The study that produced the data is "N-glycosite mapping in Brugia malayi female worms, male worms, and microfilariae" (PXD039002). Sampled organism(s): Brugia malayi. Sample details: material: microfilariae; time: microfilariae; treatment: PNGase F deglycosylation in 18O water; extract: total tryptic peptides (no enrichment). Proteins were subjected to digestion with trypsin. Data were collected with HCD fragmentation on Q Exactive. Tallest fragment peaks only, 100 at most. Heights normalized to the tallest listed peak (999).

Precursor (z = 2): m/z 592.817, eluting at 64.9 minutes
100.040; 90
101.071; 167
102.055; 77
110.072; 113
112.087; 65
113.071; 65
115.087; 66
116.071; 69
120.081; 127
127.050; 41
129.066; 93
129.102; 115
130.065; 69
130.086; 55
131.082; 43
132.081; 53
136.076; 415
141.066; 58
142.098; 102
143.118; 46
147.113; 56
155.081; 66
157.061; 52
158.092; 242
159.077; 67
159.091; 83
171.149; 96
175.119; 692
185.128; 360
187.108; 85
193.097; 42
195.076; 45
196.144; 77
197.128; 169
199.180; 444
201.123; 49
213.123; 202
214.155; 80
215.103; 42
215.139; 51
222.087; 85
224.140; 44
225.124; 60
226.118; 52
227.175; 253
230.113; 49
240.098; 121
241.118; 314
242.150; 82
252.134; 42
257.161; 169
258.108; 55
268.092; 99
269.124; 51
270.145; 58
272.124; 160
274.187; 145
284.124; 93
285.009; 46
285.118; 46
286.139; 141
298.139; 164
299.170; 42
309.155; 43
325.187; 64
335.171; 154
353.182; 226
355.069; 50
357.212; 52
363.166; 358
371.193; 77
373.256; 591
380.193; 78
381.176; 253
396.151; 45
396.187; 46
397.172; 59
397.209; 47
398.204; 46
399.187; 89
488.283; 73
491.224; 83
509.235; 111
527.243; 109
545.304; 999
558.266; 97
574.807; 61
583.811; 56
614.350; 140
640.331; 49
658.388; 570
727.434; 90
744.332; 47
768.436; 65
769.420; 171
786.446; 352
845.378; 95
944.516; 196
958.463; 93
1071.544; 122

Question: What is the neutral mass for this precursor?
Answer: 1183.619 Da, found by subtracting 1.00728 from the m/z and multiplying the difference by 2.

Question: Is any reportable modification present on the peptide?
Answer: None to report.

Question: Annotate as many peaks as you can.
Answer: 175.12 y1, 199.18 a2, 136.08 Imm-Y, 227.18 b2, 158.09 y1-NH3, 1071.54 y9, 558.27 y4, 845.38 y7, 958.46 y8, 112.09 Imm-R-NH3, 583.81 p-H2O^2, 744.33 y6

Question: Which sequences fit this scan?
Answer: ILITADGYYR
Confidence: very high, 98%

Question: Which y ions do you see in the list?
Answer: y1, y4, y6, y7, y8 and y9.

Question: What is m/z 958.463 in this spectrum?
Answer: m/z: 958.463 | Ion: y8 | Description: the last 8 residues (ITADGYYR), charge 1+

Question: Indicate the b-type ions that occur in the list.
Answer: b2.

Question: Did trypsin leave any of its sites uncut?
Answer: No.